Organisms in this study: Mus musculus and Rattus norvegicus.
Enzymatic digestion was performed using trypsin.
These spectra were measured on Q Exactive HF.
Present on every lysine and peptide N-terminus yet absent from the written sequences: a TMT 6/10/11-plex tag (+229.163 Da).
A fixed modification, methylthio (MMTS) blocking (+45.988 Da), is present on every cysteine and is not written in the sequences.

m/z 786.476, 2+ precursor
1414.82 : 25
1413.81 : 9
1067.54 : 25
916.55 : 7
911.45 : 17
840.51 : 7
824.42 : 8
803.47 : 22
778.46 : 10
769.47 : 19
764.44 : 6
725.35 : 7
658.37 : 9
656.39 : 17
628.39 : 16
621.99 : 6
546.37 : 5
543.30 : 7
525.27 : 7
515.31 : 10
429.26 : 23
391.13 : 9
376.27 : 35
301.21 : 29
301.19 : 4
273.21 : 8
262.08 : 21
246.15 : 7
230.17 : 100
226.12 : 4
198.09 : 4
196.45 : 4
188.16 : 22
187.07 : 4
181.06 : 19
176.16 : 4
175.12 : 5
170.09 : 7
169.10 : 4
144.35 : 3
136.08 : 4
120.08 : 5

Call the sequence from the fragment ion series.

Neutral mass 1570.937 Da (precursor m/z 786.476, 2+).

We read the y series from the C-terminus, starting from water plus a proton (19.018):
y1 376.27: +357.25 = K(+229.16)
y3 546.37: +170.10 = a gap consistent with A + V, or G + L/I
y? 803.47: +257.10 = a gap consistent with A + W, or E + Q
y? 916.55: +113.08 = L/I
Intact peptide (MH+) less the final y ion: 655.39 = an open gap

b series, N-terminal end first, starting from the mass of a proton (1.007):
b1 301.21: +300.20 = A with the terminal +229.16
b2 429.26: +128.05 = Q
b3 543.30: +114.04 = N
b4 656.39: +113.09 = L/I
b5 769.47: +113.08 = L/I
b6 840.51: +71.04 = A

Given the precursor mass, the b ion at 840.51 and the y ion at 546.37 break bonds that are 186.07 apart: a gap consistent with W, or A + D, or E + G

Together the steps give AQNLLA<186.07><170.10>K, with each open stretch written as its mass. Leu and Ile weigh the same, so both are written L.

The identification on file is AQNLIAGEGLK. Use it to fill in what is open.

The gap of 186.07 is GE, calculated 186.064.
The gap of 170.10 is GL, calculated 170.106.
Peptide mass: 1570.945 Da (calculated).

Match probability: 99%
Peak identities: 230.17 (whole tag), 273.21 (a_1), 301.21 (b_1), 376.27 (y_1), 429.26 (b_2), 515.31 (a_3), 543.30 (b_3), 546.37 (y_3), 628.39 (a_4), 656.39 (b_4), 769.47 (b_5), 803.47 (y_6), 840.51 (b_6), 916.55 (y_7)